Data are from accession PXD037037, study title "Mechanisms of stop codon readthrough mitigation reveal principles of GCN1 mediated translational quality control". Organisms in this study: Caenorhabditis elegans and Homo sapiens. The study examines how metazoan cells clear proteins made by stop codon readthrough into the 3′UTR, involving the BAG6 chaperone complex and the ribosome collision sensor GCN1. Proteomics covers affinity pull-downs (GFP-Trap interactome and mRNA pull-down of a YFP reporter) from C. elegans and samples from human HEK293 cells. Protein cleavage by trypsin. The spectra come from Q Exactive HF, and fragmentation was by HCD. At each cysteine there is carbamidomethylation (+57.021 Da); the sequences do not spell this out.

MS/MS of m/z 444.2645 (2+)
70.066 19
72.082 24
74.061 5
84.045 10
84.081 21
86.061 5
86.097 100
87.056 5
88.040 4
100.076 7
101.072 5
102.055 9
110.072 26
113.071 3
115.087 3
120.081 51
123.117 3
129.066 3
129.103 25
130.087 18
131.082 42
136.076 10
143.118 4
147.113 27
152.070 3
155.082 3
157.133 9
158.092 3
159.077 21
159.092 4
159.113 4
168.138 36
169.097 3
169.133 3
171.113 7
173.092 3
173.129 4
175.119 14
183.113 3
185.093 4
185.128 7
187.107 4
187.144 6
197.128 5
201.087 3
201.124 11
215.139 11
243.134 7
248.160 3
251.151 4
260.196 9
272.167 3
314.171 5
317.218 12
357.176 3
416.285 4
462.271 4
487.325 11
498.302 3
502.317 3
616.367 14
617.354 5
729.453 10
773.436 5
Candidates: {"SALEAVGLK": "very high"}
Elemental formula: C39H70N10O13
Calculated mass: 886.5124 Da
Precursor error: +2.3 ppm
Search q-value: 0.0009
Source protein: Kynurenine 3-monooxygenase (kmo-1, Q21795)
Location: 57-65
Peaks accounted for:
86.097 immonium L/I
131.082 a2
147.113 y1
129.103 y1-H2O
72.082 immonium V
84.081 immonium K-NH3
159.077 b2
130.087 y1-NH3
616.367 y6
317.218 y3
487.325 y5
215.139 internal LE-CO
729.453 y7
84.045 immonium E-H2O
102.055 immonium E
157.133 internal AL-CO
260.196 y2
185.128 internal AL
243.134 internal LE
171.113 internal AV
314.171 internal ALE
416.285 y4
143.118 internal AV-CO
201.087 internal EA
173.092 internal EA-CO
357.176 internal EAVG